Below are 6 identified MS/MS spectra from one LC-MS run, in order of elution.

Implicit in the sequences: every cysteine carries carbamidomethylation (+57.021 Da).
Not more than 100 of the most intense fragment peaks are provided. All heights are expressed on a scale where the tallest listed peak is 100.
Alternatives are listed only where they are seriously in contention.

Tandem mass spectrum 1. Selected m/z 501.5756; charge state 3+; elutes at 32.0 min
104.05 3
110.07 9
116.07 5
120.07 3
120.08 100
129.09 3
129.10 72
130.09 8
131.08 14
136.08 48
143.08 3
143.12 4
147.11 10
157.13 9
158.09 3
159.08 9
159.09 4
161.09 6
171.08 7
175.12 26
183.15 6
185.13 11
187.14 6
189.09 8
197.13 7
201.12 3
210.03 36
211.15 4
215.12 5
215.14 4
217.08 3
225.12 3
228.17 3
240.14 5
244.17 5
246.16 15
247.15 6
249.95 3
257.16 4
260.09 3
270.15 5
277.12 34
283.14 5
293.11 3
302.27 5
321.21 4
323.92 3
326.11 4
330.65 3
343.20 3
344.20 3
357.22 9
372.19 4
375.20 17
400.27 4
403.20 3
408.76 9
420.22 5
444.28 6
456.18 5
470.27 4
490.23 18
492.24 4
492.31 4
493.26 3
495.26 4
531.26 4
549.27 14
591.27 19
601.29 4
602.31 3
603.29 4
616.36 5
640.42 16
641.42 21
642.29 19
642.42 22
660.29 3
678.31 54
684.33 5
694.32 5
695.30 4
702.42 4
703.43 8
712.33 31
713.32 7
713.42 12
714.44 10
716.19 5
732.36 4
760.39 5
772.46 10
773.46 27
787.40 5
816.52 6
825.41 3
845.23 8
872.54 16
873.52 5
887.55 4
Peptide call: KQYEYISTDEAR [very strong]
Mass error: +0.1 ppm | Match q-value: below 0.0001
Peaks accounted for: imm Y = 136.08 | y1-NH3 = 158.09 | y1 = 175.12 | b2-NH3 = 240.14 | y2 = 246.16 | b2 = 257.16 | y6-H2O(2+) = 330.65 | y3 = 375.20 | b3-NH3 = 403.20 | b3 = 420.22 | int. YEY = 456.18 | y4 = 490.23 | b4-H2O = 531.26 | b4 = 549.27 | y5 = 591.27 | y6-H2O = 660.29 | y6 = 678.31 | a5 = 684.33 | b5-H2O = 694.32 | b5-NH3 = 695.30 | b5 = 712.33 | b6 = 825.41

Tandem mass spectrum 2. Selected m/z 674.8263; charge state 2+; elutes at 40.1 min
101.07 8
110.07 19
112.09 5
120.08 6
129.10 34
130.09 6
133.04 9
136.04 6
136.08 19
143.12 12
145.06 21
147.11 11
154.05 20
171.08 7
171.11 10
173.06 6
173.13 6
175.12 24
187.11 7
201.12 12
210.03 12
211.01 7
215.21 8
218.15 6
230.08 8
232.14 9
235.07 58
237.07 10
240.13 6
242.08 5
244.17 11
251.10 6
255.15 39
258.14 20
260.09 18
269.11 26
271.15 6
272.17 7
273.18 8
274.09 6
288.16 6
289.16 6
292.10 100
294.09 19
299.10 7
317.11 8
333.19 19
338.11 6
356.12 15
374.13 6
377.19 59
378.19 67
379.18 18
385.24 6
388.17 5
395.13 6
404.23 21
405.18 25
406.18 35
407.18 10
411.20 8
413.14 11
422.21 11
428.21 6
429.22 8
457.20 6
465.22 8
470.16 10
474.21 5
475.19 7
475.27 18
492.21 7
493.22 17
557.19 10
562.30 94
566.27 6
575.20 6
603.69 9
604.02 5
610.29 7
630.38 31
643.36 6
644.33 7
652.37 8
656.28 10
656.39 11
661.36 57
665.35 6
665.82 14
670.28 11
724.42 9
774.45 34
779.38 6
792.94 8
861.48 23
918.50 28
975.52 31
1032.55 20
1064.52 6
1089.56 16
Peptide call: SGDGGGGSLVSAATGR [very strong]
Mass error: +0.1 ppm | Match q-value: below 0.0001
Peaks accounted for: imm R-NH3 = 112.09 | b2 = 145.06 | y1 = 175.12 | int. GDG = 230.08 | y2 = 232.14 | int. GSL-H2O = 240.13 | b3-H2O = 242.08 | int. GSL = 258.14 | b3 = 260.09 | b4-H2O = 299.10 | b4 = 317.11 | y3 = 333.19 | b5-H2O = 356.12 | b5 = 374.13 | y4 = 404.23 | b6-H2O = 413.14 | b7-H2O = 470.16 | y6 = 562.30 | y7-NH3 = 644.33 | y7 = 661.36 | prec-H2O(2+) = 665.82 | b9-H2O = 670.28 | y8 = 774.45 | y9 = 861.48 | y10 = 918.50 | y11 = 975.52 | y12 = 1032.55 | y13 = 1089.56

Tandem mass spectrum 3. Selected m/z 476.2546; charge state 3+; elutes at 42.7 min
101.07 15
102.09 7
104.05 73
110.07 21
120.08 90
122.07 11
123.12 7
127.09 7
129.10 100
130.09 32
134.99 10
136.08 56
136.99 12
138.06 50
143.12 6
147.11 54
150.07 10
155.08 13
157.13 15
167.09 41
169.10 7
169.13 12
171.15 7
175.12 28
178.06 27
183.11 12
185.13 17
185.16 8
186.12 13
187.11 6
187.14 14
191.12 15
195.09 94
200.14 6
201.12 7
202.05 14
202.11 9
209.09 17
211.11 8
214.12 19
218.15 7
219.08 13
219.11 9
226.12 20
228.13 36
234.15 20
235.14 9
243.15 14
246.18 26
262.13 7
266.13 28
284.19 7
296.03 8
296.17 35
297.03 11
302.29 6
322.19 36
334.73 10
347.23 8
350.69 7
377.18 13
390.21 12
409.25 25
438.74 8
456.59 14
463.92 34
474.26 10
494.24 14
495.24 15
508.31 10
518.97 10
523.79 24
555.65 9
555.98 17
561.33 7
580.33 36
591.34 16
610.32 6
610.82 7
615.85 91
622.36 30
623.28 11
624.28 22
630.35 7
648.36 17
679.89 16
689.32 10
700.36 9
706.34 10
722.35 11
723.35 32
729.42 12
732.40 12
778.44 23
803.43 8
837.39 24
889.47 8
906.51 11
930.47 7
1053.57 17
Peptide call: MNKFQGVNVYVK [very strong]
Mass error: -1.3 ppm | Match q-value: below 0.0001
Peaks accounted for: imm Q = 101.07 | imm M = 104.05 | imm F = 120.08 | y1-H2O = 129.10 | y1-NH3 = 130.09 | imm Y = 136.08 | y1 = 147.11 | y2 = 246.18 | int. NVY = 377.18 | int. NKF = 390.21 | y3 = 409.25 | y4 = 508.31 | y10(2+) = 591.34 | y5 = 622.36 | y11(2+) = 648.36 | b6 = 706.34 | y7 = 778.44 | y8-NH3 = 889.47 | y8 = 906.51 | y9 = 1053.57

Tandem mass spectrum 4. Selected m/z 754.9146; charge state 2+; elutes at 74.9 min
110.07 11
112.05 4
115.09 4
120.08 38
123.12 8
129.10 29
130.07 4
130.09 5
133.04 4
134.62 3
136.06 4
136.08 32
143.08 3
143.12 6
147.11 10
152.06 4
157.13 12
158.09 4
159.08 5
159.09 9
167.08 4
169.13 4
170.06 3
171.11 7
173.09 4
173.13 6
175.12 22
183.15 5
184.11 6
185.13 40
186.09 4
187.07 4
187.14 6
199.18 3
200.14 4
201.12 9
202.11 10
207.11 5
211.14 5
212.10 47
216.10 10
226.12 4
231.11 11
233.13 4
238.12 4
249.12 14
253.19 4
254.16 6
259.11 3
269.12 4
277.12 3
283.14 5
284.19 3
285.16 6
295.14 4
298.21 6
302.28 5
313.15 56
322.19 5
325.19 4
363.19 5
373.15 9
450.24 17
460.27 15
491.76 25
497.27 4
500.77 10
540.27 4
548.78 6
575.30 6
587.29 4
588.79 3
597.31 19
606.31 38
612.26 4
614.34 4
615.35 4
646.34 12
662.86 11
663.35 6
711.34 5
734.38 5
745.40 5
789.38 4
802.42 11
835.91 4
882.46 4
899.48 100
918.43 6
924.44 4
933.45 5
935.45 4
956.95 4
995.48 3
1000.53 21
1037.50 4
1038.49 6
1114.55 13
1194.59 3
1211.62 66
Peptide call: LAIPNTPGVADVWR [very strong]
Mass error: -0.0 ppm | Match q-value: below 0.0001
Peaks accounted for: int. VA-CO = 143.12 | a2 = 157.13 | y1-NH3 = 158.09 | int. AD-CO = 159.08 | imm W = 159.09 | int. VA = 171.11 | y1 = 175.12 | int. IP-CO = 183.15 | int. PN-CO = 184.11 | b2 = 185.13 | int. AD = 187.07 | int. IP = 211.14 | int. PN = 212.10 | int. NT = 216.10 | int. PNT-H2O = 295.14 | b3 = 298.21 | int. PNT = 313.15 | int. IPN = 325.19 | y8(2+) = 450.24 | y3 = 460.27 | y9-H2O(2+) = 491.76 | y9(2+) = 500.77 | y10-H2O(2+) = 548.78 | y4 = 575.30 | y11-H2O(2+) = 597.31 | y11(2+) = 606.31 | y5 = 646.34 | y12(2+) = 662.86 | y6 = 745.40 | y7 = 802.42 | y8-NH3 = 882.46 | y8 = 899.48 | y9 = 1000.53 | y11-NH3 = 1194.59 | y11 = 1211.62

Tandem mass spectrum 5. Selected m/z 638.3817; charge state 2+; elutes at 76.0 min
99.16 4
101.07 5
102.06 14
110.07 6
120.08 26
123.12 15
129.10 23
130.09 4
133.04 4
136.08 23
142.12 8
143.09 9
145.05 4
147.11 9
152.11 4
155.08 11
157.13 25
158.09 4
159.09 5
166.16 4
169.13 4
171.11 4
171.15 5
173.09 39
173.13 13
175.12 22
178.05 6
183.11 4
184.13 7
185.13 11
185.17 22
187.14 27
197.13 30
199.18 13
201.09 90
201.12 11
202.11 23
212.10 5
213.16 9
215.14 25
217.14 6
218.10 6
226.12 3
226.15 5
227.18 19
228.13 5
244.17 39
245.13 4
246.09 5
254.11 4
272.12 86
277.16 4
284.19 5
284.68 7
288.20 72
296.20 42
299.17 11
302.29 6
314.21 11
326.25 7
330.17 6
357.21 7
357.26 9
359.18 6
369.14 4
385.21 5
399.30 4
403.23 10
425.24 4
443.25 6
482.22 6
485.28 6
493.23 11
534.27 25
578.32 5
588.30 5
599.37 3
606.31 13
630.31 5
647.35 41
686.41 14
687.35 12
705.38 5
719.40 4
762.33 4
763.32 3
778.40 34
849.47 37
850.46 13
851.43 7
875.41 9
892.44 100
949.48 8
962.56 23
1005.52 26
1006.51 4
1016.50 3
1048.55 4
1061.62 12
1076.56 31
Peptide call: LTVIYSELLPK [very strong]
Mass error: +0.2 ppm | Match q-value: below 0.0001
Peaks accounted for: imm E = 102.06 | y1-H2O = 129.10 | y1-NH3 = 130.09 | imm Y = 136.08 | y1 = 147.11 | a2 = 187.14 | b2-H2O = 197.13 | b2 = 215.14 | y2-H2O = 226.15 | y2 = 244.17 | b3-H2O = 296.20 | b3 = 314.21 | int. SEL = 330.17 | y7(2+) = 425.24 | int. SELL = 443.25 | int. IYSE = 493.23 | y5 = 599.37 | y6 = 686.41 | y7 = 849.47 | y8 = 962.56 | y9 = 1061.62
Probably mixed in: AEAINMLMDLR (2+), giving y1 = 175.12 | b2 = 201.09 | b3 = 272.12 | y2 = 288.20 | b4 = 385.21 | y3 = 403.23 | y4 = 534.27 | y5 = 647.35 | y6 = 778.40 | y7 = 892.44 | y8 = 1005.52 | y9 = 1076.56

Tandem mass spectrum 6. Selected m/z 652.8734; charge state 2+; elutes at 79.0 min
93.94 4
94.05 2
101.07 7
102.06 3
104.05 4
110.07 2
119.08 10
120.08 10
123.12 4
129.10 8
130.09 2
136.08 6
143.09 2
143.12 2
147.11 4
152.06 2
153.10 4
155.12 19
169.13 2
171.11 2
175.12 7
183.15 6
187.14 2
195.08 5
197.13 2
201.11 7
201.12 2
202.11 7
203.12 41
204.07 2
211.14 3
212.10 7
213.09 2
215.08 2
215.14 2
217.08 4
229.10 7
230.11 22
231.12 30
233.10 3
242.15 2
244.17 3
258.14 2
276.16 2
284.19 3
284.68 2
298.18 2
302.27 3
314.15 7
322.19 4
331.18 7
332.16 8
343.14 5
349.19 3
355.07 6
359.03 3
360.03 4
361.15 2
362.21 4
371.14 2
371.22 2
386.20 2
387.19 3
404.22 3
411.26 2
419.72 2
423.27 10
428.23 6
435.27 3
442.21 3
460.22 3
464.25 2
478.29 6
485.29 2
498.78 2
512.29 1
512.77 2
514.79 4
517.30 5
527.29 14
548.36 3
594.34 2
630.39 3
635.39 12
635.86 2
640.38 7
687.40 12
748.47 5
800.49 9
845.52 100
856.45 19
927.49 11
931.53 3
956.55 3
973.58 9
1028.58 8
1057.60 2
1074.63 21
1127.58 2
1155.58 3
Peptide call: VMTQPISLIFR [very strong]
Mass error: +0.0 ppm | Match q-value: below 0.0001
Peaks accounted for: imm Q = 101.07 | imm M = 104.05 | imm F = 120.08 | y1 = 175.12 | int. PI-CO = 183.15 | int. IS = 201.12 | a2 = 203.12 | int. PI = 211.14 | int. TQ-H2O = 212.10 | int. MT-H2O = 215.08 | int. TQ = 230.11 | b2 = 231.12 | int. MT = 233.10 | int. PIS = 298.18 | b3-H2O = 314.15 | y2 = 322.19 | b3 = 332.16 | int. MTQ-H2O = 343.14 | int. MTQ = 361.15 | int. PISL = 411.26 | y7(2+) = 423.27 | y3 = 435.27 | b4-H2O = 442.21 | b4 = 460.22 | y8-H2O(2+) = 478.29 | y4 = 548.36 | y10-H2O(2+) = 594.34 | y5 = 635.39 | y6 = 748.47 | y7 = 845.52 | y8-NH3 = 956.55 | y8 = 973.58 | y9-NH3 = 1057.60 | y9 = 1074.63
Probably mixed in: RVGDVLTDAPMIGLLQEK (3+), giving y1 = 147.11 | y2 = 276.16 | y3 = 404.22 | b4 = 428.23 | y4 = 517.30 | b5 = 527.29 | y5 = 630.39 | b6 = 640.38 | y6 = 687.40 | y7 = 800.49 | b8 = 856.45 | b9 = 927.49 | y8 = 931.53 | y9 = 1028.58 | b11 = 1155.58

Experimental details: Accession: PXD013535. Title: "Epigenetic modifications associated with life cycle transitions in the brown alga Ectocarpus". The sample originates from Ectocarpus siliculosus. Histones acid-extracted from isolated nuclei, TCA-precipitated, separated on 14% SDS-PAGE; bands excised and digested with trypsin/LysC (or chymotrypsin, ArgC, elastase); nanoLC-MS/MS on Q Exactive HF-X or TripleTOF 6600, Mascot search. Recorded for this sample: strain: Ec32; material: histones from isolated nuclei; extract: acid-extracted histones, SDS-PAGE gel band, protease digest. Protease for the digest: trypsin. Instrument: Q Exactive HF-X; fragmentation: HCD.